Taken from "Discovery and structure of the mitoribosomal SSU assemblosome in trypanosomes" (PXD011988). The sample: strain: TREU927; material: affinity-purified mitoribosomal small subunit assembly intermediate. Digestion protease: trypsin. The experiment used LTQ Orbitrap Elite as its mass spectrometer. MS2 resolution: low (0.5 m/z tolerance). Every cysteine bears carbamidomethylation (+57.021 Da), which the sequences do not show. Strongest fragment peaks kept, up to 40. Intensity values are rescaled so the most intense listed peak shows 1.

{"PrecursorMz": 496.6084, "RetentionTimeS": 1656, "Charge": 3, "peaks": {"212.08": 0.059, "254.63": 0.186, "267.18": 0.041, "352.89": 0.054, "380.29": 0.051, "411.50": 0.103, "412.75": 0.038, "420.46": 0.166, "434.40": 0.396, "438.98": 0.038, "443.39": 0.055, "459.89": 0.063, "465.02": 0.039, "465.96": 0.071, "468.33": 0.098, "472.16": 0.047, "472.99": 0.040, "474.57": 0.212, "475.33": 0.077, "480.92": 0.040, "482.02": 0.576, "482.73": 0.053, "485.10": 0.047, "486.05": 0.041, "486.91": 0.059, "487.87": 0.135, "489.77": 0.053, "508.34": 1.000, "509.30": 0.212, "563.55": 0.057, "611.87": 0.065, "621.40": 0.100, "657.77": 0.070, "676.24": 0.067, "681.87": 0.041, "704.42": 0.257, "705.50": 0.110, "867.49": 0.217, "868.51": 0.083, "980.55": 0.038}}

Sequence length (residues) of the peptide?
Residues: 12.

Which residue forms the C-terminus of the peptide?
It is arginine (R).

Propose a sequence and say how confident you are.
HEILPNYLPHVR 0.99

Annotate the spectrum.
254.63 y4++, 267.18 b2, 352.89 b6++, 380.29 b3, 434.40 b7++, 482.02 b8-H2O++, 508.34 y4, 509.30 y4 M+1, 621.40 y5, 704.42 b6, 705.50 b6 M+1, 867.49 b7, 868.51 b7 M+1, 980.55 b8

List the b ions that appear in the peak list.
b2, b3, b6, b7 and b8.

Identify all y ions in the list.
y4 and y5.

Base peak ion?
The peak at m/z 508.34 is assigned to y4, which represents the last 4 residues (PHVR), charge 1+.